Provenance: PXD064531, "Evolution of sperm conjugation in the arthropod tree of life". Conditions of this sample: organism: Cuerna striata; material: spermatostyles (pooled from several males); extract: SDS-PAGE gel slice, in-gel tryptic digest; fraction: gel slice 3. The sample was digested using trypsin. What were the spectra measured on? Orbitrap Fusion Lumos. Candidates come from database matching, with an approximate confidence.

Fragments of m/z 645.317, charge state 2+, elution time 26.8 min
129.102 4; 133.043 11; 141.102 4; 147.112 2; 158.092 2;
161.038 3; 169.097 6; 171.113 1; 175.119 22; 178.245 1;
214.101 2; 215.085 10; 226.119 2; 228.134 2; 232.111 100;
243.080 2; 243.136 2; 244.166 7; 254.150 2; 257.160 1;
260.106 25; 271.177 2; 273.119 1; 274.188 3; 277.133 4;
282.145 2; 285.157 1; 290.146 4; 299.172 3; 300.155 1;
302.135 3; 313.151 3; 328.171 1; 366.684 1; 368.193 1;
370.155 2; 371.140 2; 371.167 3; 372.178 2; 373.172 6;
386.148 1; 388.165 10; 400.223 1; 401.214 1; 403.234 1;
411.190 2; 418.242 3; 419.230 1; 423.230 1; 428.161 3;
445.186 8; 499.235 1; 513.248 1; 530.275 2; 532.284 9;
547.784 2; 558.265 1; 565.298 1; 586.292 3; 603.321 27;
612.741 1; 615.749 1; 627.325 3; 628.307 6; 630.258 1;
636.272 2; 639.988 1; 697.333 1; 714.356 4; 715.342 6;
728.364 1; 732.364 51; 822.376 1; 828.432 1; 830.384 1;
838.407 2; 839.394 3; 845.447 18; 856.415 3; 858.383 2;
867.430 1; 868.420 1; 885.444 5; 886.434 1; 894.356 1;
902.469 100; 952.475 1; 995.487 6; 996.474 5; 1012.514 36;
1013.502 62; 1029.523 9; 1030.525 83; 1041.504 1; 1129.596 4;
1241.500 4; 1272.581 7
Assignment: C(cam)VQGIEANKDR [0.99]
Mods: carbamidomethylation on C1; Order not fixed by the main ion series: none
Ion assignments:
- a(1), 133.043
- y(1)-NH3, 158.092
- internal GI, 171.113
- y(1), 175.119
- internal VQ, 228.134
- a(2), 232.111
- internal IE, 243.136
- b(2), 260.106
- y(2)-NH3, 273.119
- internal GIE-H2O, 282.145
- internal VQG, 285.157
- y(2), 290.146
- internal QGI, 299.172
- internal GIE, 300.155
- y(6) 2+, 366.684
- b(3)-H2O, 370.155
- b(3)-NH3, 371.140
- b(3), 388.165
- y(3)-NH3, 401.214
- y(3), 418.242
- y(7) 2+, 423.230
- b(4)-NH3, 428.161
- b(4), 445.186
- a(5), 530.275
- y(4), 532.284
- b(5), 558.265
- y(10) 2+, 565.298
- y(5)-NH3, 586.292
- y(5), 603.321
- y(6)-H2O, 714.356
- y(6)-NH3, 715.342
- y(6), 732.364
- y(7), 845.447
- y(8)-NH3, 885.444
- y(8), 902.469
- y(9)-H2O, 1012.514
- y(9)-NH3, 1013.502
- y(9), 1030.525
- y(10), 1129.596